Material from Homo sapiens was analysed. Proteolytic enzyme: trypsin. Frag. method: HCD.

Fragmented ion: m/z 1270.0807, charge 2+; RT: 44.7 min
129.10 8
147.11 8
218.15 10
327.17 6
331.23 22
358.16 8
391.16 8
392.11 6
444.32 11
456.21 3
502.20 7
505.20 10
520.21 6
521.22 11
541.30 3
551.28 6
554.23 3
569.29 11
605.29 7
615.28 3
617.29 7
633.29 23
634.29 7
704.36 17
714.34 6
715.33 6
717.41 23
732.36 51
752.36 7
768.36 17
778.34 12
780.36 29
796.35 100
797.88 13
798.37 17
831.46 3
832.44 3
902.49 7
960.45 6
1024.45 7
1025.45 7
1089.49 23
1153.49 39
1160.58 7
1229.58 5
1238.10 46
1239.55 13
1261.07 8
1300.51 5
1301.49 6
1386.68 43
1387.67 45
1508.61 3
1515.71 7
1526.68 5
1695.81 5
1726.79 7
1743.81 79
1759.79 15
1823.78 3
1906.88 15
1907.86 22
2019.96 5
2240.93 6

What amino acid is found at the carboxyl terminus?
Lysine, K.

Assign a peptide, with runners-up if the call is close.
1. KM[Oxidation]DELYPMEPEEEANGSEILAK [high]

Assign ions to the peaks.
mz,ion
147.11,y1
218.15,y2
331.23,y3
444.32,y4
717.41,y7
831.46,y8
902.49,y9
1160.58,y11
1386.68,y13
1515.71,y14
1743.81,y16
1906.88,y17
2019.96,y18
391.16,b3
520.21,b4
633.29,b5
796.35,b6
1024.45,b8
1153.49,b9
1508.61,b12
129.10,y1-H2O
1726.79,y16-NH3
327.17,b3-CH4SO
456.21,b4-CH4SO
502.20,b4-H2O
569.29,b5-CH4SO
615.28,b5-H2O
732.36,b6-CH4SO
778.34,b6-H2O
960.45,b8-CH4SO
1089.49,b9-CH4SO
605.29,a5
768.36,a6
1261.07,precursor-H2O++
358.16,DEL internal
392.11,M[Oxidation]DE internal
505.20,M[Oxidation]DEL internal
521.22,DELY internal
1025.45,b8 isotope

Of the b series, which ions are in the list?
b3, b4, b5, b6, b8, b9 and b12.

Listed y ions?
y1, y2, y3, y4, y7, y8, y9, y11, y13, y14, y16, y17 and y18.

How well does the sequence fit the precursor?
By calculation the m/z is 1270.0826, which means an error of -1.5 ppm.

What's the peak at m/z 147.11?
The ion y1 gives the peak at m/z 147.11; it corresponds to the last residue (K), charge 1+.